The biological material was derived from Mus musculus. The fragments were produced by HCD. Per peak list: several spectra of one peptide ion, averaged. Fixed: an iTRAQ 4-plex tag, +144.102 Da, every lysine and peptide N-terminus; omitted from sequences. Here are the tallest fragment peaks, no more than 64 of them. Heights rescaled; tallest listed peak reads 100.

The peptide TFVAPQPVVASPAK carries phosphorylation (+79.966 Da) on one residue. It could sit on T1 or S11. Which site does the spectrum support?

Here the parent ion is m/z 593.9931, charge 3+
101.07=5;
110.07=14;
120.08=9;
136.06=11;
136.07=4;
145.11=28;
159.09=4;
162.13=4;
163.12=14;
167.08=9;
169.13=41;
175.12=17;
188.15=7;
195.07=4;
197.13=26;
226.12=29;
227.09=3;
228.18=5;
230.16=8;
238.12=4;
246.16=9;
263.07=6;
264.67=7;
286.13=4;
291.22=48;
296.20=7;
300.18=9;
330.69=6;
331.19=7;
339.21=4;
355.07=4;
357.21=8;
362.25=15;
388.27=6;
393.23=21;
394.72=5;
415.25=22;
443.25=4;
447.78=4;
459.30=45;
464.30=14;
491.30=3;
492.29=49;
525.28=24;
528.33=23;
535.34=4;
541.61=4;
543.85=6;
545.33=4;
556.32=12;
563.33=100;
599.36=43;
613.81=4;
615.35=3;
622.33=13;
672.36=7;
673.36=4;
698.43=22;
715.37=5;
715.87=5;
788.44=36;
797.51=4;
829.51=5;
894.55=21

The ion evidence from b3 at 492.29, b4 at 563.33 and b6 at 788.44 matches a modified S11 and not a modification on T1. The modification is located at S11, i.e. TFVAPQPVVAS[Phospho]PAK.

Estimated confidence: 99%
Peak identities: b4 (563.33), b3 (492.29), y1 (291.22), y3 (459.30), y5-H3PO4 (599.36), internal-PV-CO (169.13), b6 (788.44), internal-PQ (226.12), intact tag (145.11), internal-PV (197.13), y4-H3PO4 (528.33), y6-H3PO4 (698.43), y8-H3PO4 (894.55), b2 (393.23), y2 (362.25), a3 (464.30), b1 (246.16), immonium F (120.08), y5-H3PO4^2 (300.18), y3^2 (230.16), y4-H3PO4^2 (264.67), internal-PVV (296.20), immonium Q (101.07), a4 (535.34), y8-H3PO4^2 (447.78)